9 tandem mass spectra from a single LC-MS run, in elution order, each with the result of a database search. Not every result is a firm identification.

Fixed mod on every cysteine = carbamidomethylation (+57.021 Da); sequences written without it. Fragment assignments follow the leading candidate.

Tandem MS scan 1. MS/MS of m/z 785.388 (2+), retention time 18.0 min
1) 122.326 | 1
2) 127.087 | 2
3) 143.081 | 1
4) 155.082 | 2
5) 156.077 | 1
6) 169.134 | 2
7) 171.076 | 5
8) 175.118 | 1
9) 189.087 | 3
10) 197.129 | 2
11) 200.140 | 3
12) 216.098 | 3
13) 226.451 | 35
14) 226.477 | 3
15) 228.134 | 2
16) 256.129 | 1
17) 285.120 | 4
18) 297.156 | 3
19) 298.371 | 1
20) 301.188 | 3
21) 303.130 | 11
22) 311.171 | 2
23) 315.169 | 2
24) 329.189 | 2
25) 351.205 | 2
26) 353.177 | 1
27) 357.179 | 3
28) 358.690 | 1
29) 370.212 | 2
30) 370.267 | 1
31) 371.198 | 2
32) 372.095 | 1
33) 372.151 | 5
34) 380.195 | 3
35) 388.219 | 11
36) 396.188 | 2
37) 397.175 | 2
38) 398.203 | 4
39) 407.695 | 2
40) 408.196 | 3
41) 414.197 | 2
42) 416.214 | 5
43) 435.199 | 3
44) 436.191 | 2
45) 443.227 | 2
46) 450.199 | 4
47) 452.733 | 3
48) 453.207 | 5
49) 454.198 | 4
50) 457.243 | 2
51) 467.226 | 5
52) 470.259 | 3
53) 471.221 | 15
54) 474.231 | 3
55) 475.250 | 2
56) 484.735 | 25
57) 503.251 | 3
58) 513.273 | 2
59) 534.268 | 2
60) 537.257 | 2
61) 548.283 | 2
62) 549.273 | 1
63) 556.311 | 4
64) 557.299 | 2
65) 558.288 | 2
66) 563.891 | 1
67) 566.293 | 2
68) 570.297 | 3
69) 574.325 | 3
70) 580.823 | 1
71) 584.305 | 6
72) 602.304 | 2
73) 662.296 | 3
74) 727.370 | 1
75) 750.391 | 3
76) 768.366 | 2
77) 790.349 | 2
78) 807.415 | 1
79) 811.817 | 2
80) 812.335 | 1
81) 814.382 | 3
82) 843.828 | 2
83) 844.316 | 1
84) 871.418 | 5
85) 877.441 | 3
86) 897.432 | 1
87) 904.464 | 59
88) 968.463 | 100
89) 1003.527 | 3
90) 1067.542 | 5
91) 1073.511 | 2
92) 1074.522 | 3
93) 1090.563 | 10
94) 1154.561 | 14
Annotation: int(PG-CO) 127.087, int(PG) 155.082, int(VP-CO) 169.134, b2-H2O 171.076, y1 175.118, b2 189.087, int(VP) 197.129, int(TGG) 216.098, int(GGI) 228.134, b4-H2O 285.120, b4 303.130, y3 329.189, int(VPGP) 351.205, a5 388.219, b5-H2O 398.203, y8²⁺ 407.695, b5 416.214, y10-CH4SO²⁺ 452.733, a6 475.250, y10²⁺ 484.735, b6 503.251, y5 513.273, y11²⁺ 534.268, y6 570.297, b7-H2O 584.305, b7 602.304, y8-CH4SO 750.391, y9-CH4SO 807.415, y8 814.382, y9 871.418, y10-CH4SO 904.464, y10 968.463, y11-CH4SO 1003.527, y11 1067.542, y12-CH4SO 1090.563, b13 1154.561
Candidate: STGGISVPGPM(ox)GPSGPR
Confidence in the match: high
Elemental formula: C65H108N20O23S; Monoisotopic mass: 1568.7617 Da; Organism: Homo sapiens

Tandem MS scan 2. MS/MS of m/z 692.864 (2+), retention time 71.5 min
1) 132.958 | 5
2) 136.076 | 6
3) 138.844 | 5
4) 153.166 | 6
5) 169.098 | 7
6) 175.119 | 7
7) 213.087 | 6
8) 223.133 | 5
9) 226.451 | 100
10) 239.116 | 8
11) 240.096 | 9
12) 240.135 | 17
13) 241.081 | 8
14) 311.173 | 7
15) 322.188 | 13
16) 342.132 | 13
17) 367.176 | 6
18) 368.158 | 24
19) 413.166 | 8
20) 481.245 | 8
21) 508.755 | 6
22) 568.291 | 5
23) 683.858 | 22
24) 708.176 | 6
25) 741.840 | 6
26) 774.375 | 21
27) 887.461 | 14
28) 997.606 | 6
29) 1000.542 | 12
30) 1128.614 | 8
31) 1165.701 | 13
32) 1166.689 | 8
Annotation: y1 175.119, b2-H2O 239.116, b2-NH3 240.096, b3-H2O 367.176, b3-NH3 368.158, b4-NH3 481.245, precursor-H2O²⁺ 683.858, y6 774.375, y7 887.461, y8 1000.542, y9 1128.614
Candidate: QQQLLNEENLR
Confidence in the match: high
Elemental formula: C57H97N19O21; Monoisotopic mass: 1383.7106 Da

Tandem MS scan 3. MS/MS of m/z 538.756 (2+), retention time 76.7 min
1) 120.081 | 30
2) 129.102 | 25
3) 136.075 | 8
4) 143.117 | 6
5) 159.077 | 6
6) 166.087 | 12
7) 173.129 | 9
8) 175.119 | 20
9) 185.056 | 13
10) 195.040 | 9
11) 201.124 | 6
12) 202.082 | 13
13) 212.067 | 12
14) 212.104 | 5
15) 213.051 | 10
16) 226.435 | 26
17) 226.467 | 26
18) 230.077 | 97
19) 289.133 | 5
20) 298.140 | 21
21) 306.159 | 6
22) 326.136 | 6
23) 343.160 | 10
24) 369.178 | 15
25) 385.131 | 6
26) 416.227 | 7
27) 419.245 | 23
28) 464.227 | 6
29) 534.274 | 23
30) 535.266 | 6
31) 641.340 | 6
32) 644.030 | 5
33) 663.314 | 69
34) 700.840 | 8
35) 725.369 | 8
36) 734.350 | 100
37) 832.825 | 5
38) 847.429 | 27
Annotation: y1 175.119, a2 202.082, b2-H2O 212.067, b2-NH3 213.051, b2 230.077, y2-NH3 289.133, y2 306.159, b3-NH3 326.136, b3 343.160, y3 419.245, y4 534.274, y5 663.314, y6 734.350, y7 847.429
Candidate: DNLAEDIMR
Confidence in the match: high
Elemental formula: C43H73N13O17S; Monoisotopic mass: 1075.4968 Da; Organism: Homo sapiens

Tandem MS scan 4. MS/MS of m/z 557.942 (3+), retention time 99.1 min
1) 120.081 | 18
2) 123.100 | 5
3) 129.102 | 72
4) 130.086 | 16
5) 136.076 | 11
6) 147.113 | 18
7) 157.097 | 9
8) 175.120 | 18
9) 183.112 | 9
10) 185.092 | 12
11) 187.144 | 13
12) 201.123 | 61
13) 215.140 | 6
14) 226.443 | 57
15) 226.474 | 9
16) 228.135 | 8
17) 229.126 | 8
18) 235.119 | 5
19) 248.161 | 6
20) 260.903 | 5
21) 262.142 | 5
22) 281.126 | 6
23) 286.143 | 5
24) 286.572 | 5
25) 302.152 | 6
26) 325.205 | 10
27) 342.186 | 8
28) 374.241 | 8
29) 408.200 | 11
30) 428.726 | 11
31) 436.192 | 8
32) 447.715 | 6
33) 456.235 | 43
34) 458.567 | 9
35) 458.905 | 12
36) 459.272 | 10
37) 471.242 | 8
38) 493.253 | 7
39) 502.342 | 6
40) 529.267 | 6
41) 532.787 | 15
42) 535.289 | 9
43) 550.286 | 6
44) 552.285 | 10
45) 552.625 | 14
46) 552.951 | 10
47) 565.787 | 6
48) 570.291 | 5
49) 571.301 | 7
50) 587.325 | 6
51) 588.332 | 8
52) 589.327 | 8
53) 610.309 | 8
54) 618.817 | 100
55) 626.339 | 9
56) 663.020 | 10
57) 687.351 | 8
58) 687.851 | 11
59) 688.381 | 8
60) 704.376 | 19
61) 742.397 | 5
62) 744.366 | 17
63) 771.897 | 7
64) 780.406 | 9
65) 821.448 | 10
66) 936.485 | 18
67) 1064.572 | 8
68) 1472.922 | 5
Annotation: a2 157.097, y1 175.120, b2 185.092, b3-H2O 281.126, a4 408.200, b4 436.192, y7²⁺ 456.235, y11³⁺ 458.567, y11³⁺ 13C 458.905, y9²⁺ 570.291, y10-NH3²⁺ 610.309, y10²⁺ 618.817, y11²⁺ 687.351, y11²⁺ 13C 687.851, y12²⁺ 744.366
Candidate: SPNHPLDSPHVCRR
Confidence in the match: fairly high
Elemental formula: C69H110N26O21S; Monoisotopic mass: 1670.8060 Da; Organism: Homo sapiens

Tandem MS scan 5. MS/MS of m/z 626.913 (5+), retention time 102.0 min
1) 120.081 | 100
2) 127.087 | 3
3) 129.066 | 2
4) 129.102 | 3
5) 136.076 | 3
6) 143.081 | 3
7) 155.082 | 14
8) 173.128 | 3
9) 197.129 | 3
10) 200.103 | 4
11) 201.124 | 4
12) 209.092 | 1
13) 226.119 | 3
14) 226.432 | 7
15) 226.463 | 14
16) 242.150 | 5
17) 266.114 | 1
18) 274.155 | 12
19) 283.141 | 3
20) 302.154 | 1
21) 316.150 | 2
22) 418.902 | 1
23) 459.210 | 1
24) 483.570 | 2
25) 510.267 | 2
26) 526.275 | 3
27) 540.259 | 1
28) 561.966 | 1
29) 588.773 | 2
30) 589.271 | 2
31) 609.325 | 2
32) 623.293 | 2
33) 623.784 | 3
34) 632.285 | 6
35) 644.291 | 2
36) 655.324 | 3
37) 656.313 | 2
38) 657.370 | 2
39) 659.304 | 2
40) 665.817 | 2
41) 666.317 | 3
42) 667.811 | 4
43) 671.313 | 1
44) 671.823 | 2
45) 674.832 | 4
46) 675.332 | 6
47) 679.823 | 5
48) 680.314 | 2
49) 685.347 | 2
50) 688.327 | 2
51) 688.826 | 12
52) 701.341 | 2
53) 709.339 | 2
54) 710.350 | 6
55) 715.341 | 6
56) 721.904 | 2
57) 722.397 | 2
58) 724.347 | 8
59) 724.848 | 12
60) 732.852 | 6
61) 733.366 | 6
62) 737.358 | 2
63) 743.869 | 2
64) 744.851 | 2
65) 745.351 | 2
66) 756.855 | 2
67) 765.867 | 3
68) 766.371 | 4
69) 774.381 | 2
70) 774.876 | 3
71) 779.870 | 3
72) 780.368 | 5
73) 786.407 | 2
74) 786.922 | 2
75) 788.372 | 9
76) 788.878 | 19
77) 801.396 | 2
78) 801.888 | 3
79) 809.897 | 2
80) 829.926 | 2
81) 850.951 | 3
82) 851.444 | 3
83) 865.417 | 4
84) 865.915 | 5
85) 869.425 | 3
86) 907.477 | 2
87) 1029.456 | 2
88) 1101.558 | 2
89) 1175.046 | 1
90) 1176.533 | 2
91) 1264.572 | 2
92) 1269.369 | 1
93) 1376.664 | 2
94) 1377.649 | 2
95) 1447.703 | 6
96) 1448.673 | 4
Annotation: y1-H2O 129.102, b4 459.210, y11²⁺ 657.370, y12²⁺ 721.904, y13²⁺ 786.407, y14²⁺ 850.951, y15²⁺ 907.477
Candidate: MAQQMLDLEEQLEEEEAARQKLQLEK
Confidence in the match: low

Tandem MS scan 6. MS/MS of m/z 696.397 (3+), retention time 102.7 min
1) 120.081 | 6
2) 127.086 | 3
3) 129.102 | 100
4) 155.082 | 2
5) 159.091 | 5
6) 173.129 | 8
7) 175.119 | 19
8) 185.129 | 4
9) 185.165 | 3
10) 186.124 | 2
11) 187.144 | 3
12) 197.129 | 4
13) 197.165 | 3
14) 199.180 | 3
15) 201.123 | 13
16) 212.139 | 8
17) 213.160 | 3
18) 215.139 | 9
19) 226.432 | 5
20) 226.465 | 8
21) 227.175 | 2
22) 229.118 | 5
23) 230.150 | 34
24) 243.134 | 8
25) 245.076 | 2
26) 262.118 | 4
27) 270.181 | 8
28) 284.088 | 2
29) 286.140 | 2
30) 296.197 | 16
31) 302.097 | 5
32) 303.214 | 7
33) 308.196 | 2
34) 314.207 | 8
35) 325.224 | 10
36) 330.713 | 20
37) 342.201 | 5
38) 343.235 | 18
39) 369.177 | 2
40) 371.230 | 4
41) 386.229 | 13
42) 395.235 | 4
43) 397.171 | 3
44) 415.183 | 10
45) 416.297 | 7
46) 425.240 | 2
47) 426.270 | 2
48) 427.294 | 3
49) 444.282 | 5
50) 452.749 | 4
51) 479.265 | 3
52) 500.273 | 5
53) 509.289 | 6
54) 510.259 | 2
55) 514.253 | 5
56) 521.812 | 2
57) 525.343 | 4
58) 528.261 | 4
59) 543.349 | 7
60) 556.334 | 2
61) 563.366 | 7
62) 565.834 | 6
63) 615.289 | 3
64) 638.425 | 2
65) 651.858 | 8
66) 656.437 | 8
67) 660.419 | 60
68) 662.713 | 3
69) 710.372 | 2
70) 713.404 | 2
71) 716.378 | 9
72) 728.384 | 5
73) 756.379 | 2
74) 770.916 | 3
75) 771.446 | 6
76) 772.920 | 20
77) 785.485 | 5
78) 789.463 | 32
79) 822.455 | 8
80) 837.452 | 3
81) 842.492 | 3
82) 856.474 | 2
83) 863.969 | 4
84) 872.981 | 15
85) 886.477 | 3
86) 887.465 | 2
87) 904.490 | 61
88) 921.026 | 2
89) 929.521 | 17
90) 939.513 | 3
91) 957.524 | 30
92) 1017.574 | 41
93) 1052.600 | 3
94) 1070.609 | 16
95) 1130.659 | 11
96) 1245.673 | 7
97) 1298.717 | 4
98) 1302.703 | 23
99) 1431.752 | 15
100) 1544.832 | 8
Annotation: immonium F 120.081, int(TV-CO) 173.129, y1 175.119, int(VL-CO) 185.165, int(LT-CO) 187.144, int(LT-H2O) 197.129, int(IL-CO) 199.180, int(TV) 201.123, b2-H2O 212.139, int(VL) 213.160, int(LT) 215.139, int(IL) 227.175, int(DI) 229.118, b2 230.150, int(LE) 243.134, int(DE) 245.076, int(EGD-H2O) 284.088, int(GDI) 286.140, int(LTV-H2O) 296.197, int(EGD) 302.097, y2 303.214, int(LTV) 314.207, b3-H2O 325.224, y5²⁺ 330.713, int(VLE) 342.201, b3 343.235, y6-H2O²⁺ 386.229, y6²⁺ 395.235, int(LEGD) 415.183, y3 416.297, b4-H2O 426.270, int(LTVL) 427.294, b4 444.282, y7²⁺ 452.749, b9²⁺ 479.265, y8²⁺ 509.289, b5-H2O 525.343, b5 543.349, y4 563.366, y9²⁺ 565.834, b6-H2O 638.425, y11²⁺ 651.858, b6 656.437, y5 660.419, y17³⁺ 662.713, y12²⁺ 716.378, y6-H2O 771.446, y13²⁺ 772.920, b7 785.485, y6 789.463, y14²⁺ 822.455, b8 842.492, y15-H2O²⁺ 863.969, y15²⁺ 872.981, y7-H2O 886.477, y7-NH3 887.465, y7 904.490, y16²⁺ 929.521, b9-H2O 939.513, b9 957.524, y8 1017.574, b10-H2O 1052.600, b10 1070.609, y9 1130.659, y10 1245.673, b12 1298.717, y11 1302.703, y12 1431.752, y13 1544.832
Candidate: TKLTVLEGDILDEPFLKR
Confidence in the match: high
Elemental formula: C95H159N23O29; Monoisotopic mass: 2086.1674 Da

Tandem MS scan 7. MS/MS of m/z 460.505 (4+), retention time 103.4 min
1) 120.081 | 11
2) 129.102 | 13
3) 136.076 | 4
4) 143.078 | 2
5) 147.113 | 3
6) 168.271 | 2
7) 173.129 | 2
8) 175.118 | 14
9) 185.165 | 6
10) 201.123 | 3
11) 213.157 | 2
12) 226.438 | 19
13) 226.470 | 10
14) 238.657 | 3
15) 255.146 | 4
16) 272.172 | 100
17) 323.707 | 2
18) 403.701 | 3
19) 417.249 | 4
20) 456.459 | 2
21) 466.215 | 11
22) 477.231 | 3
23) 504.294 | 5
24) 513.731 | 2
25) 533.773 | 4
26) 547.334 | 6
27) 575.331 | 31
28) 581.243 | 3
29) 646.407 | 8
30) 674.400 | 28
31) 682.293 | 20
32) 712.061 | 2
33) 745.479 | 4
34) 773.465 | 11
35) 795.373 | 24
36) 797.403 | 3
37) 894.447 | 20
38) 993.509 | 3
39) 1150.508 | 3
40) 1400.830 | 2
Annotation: immonium F 120.081, y1 175.118, y2-NH3 255.146, y2 272.172, int(VFAV) 417.249, int(DGRH) 466.215, y8²⁺ 477.231, b4 504.294, y9²⁺ 533.773, a5 547.334, b5 575.331, a6 646.407, b6 674.400, b7 773.465
Candidate: TRVFAVVITDGRHDPR
Confidence in the match: fairly high
Elemental formula: C80H131N27O23; Monoisotopic mass: 1837.9911 Da; Organism: Homo sapiens

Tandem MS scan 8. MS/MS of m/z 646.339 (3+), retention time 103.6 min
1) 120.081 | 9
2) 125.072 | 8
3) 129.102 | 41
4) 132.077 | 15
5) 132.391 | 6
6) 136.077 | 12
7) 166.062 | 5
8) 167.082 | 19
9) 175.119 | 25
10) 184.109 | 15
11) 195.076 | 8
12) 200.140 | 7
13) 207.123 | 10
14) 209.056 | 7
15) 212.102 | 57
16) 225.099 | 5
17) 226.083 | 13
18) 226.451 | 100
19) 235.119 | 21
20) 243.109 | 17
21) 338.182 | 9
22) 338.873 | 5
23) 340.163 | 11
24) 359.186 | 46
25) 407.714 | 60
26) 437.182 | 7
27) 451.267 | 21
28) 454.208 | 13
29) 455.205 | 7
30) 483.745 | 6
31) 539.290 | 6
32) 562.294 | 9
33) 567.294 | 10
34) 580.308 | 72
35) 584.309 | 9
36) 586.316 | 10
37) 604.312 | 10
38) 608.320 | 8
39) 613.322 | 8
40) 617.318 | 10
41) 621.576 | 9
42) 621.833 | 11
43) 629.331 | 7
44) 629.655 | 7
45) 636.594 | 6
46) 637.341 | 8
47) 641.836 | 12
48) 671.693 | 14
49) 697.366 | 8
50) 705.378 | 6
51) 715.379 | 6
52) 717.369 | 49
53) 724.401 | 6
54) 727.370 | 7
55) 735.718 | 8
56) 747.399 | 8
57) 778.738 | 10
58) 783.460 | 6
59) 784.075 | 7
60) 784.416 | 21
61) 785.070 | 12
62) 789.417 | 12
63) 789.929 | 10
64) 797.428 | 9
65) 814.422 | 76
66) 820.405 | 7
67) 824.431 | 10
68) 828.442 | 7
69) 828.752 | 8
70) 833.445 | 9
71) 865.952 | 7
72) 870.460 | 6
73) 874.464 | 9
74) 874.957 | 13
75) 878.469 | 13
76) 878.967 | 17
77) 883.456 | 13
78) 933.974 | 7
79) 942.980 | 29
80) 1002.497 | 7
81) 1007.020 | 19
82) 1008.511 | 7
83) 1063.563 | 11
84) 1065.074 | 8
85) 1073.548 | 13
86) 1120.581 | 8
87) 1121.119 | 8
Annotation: none
Candidate: not identified

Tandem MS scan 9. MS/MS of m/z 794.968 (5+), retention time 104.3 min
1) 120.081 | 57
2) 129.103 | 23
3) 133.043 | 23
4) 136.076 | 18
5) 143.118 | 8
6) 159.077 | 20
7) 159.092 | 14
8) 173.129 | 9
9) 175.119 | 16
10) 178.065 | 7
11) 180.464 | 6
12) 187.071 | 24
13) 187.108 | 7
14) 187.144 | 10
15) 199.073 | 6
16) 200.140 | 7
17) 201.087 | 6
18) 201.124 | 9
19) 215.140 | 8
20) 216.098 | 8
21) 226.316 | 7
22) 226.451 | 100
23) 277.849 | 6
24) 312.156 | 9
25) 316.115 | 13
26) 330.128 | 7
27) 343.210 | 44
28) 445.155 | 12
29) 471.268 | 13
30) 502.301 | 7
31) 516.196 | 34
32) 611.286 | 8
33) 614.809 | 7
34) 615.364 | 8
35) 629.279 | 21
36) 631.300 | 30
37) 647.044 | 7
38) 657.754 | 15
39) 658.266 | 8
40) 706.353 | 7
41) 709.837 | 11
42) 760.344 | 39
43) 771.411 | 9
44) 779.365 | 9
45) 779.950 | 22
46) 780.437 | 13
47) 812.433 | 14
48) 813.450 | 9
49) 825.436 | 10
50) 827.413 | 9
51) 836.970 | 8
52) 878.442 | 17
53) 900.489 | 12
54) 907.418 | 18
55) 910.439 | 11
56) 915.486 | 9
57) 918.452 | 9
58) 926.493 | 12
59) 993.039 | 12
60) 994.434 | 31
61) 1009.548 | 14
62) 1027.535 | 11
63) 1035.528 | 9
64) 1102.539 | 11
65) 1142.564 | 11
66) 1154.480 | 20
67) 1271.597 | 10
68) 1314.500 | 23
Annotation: immonium F 120.081, immonium C(cam) 133.043, a2 159.077, int(IS-CO) 173.129, y1 175.119, b2 187.071, int(TI-CO) 187.144, int(AE) 201.087, int(IS) 201.124, int(TI) 215.140, int(SQ) 216.098, b3 316.115, int(AEE) 330.128, y3 343.210, b4 445.155, y4 471.268, b5 516.196, b6 629.279, y5 631.300, y10²⁺ 657.754, y6 760.344, y7 907.418, y8 994.434, b21-NH3²⁺ 1142.564, y9 1154.480, y10 1314.500
Candidate: DAEEAISQTIDTIVDMIKNNVEQVCCSFECQPAR
Confidence in the match: fairly high
Elemental formula: C163H264N46O61S4; Monoisotopic mass: 3969.7853 Da; Organism: Homo sapiens

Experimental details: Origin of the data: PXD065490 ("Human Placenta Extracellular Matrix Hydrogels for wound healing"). The sample comes from Homo sapiens. Sample details: material: decellularized placental extracellular matrix. Enzyme used for proteolysis: trypsin. MS instrument: Orbitrap Exploris 480.